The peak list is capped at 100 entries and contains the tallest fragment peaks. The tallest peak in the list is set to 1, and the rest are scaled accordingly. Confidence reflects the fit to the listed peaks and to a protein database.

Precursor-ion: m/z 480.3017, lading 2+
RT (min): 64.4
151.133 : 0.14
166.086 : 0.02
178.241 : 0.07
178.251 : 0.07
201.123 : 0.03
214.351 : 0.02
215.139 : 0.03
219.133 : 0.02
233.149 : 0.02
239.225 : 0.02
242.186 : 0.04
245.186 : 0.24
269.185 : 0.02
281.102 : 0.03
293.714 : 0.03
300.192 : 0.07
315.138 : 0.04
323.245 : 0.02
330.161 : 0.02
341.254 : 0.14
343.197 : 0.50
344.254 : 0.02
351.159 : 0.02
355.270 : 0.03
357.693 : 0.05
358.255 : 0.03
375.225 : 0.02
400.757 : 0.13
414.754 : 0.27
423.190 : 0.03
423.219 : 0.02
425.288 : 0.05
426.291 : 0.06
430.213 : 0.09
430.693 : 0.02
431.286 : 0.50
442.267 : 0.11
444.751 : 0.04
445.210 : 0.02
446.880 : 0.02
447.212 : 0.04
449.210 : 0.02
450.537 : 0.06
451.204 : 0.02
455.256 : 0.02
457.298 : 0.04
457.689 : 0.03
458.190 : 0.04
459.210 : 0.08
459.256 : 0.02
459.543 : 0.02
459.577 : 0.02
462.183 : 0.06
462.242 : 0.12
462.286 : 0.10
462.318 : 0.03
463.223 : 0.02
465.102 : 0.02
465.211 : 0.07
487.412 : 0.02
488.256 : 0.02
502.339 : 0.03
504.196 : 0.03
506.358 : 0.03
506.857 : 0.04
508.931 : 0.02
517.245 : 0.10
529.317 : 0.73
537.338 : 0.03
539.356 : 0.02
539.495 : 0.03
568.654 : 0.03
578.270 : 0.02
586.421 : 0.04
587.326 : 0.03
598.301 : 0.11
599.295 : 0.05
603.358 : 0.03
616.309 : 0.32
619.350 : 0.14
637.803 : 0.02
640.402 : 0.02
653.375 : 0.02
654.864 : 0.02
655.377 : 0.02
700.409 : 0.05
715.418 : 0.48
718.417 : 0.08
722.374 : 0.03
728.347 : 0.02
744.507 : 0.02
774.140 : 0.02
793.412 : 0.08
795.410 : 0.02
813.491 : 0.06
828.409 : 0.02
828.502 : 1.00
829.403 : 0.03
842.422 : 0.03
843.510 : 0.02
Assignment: KLVGMSVLL (confidence 99%)
Calculated mass: 958.5885 Da | Matched intensity: 49% | Bond coverage: 6 of 8 | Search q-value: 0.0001 | Source protein: Vacuolar protein-sorting-associated protein 36 (VPS36, Q86VN1) | Residues: 344-352 | Observed mass: 958.589 Da
Ion assignments:
b2	242.186
y2	245.186
int. SVL	300.192
b3-H2O	323.245
b3	341.254
y3	344.254
b8++	414.754
y4	431.286
b5	529.317
y6	619.350
y7-H2O	700.409
b7	715.418
y7	718.417
y8-H2O	813.491
b8	828.502

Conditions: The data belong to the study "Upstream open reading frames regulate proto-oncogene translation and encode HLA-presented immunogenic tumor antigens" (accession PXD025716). The sample is from Homo sapiens. Sample details: material: CD34-enriched hematopoietic progenitor cells from mobilized blood; clinical group: benign (no hematological malignancy); extract: HLA class I peptides (W6/32 immunoaffinity); method: nano-LC-MS/MS, Orbitrap Fusion Lumos, CID, positive. Measurement was carried out with no protease digestion. Tandem mass spectra were obtained by CID.